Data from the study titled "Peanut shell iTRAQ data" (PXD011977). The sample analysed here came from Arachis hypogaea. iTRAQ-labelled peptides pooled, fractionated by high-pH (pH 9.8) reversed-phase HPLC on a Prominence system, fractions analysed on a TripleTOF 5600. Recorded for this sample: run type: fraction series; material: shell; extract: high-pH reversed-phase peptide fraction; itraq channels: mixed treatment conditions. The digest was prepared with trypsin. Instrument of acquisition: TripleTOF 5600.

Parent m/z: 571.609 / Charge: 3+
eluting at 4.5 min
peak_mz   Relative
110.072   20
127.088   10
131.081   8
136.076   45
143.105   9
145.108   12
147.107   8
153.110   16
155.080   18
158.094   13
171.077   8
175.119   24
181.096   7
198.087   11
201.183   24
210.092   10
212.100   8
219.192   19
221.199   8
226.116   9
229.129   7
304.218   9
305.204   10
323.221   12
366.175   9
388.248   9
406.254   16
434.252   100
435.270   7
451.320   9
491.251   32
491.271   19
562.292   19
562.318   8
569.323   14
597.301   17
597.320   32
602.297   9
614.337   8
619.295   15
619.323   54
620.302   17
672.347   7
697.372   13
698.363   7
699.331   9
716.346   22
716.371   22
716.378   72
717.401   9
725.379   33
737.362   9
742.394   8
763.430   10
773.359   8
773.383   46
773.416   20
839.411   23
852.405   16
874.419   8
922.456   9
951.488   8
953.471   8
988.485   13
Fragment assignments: 175.119 is y1 | 491.251 is y5 | 562.292 is y6 | 619.323 is y7 | 716.371 is y8 | 773.383 is y9 | 988.485 is y11 | 434.252 is b1 | 597.320 is b2 | 725.379 is b3 | 839.411 is b4 | 158.094 is y1-17 | 229.129 is y2-17 | 602.297 is y7-17 | 698.363 is y8-18 | 699.331 is y8-17 | 922.456 is b5-18 | 406.254 is a1 | 569.323 is a2 | 697.372 is a3 | 155.080 is internal GP | 226.116 is internal PGA | 136.076 is immonium Y
ID: [+304.2054]-EYQNTGPGAGTSAR - firm, 99%
PTMs: an iTRAQ 8-plex tag on the N-terminus | Explained intensity: 52% | Measured neutral mass: 1711.805 Da